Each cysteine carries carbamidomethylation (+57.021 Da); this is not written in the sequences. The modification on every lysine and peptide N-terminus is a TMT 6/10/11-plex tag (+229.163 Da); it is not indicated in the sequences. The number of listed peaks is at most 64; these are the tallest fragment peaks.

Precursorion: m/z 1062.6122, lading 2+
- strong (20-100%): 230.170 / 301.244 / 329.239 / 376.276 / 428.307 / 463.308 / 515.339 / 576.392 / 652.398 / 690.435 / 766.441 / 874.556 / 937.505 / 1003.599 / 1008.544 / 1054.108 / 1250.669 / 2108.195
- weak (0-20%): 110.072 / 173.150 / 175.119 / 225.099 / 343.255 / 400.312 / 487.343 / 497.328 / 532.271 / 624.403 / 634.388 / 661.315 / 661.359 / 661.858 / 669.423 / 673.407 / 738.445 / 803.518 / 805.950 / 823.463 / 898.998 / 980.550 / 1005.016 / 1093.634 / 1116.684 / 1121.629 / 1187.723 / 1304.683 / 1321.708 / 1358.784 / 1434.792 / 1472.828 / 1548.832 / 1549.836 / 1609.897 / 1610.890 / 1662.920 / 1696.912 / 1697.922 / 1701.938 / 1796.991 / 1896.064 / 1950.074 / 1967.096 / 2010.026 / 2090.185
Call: VVSHNGNAIEAINISK
Reliability: near certain, 99%
Mods: only the fixed ones
Elemental formula: C87[13C]8H160N24[15N]2O28
Error: -0.3 ppm
Intensity explained: 77%
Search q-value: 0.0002
Organism: Staphylococcus aureus
Peak identities: 376.276 y1, 463.308 y2, 576.392 y3, 690.435 y4, 803.518 y5, 874.556 y6, 1003.599 y7, 1116.684 y8, 1187.723 y9, 1358.784 y11, 1472.828 y12, 1609.897 y13, 1696.912 y14, 329.239 b1, 428.307 b2, 515.339 b3, 652.398 b4, 766.441 b5, 823.463 b6, 937.505 b7, 1008.544 b8, 1121.629 b9, 1250.669 b10, 1321.708 b11, 661.359 b11^2, 1434.792 b12, 1548.832 b13, 673.407 y4-NH3, 497.328 b3-H2O, 634.388 b4-H2O, 1304.683 b11-NH3, 301.244 a1, 400.312 a2, 487.343 a3, 624.403 a4, 738.445 a5, 980.550 a8, 1093.634 a9, 1054.108 prec-NH3^2, 225.099 internal SH, 110.072 Imm-H, 230.170 whole tag

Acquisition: The sample was taken from Staphylococcus aureus. Sample details: tmt mix: ticagrelor doses and temperatures (2D thermal proteome profiling). The proteins were cleaved with trypsin. Note that the instrument was Q Exactive.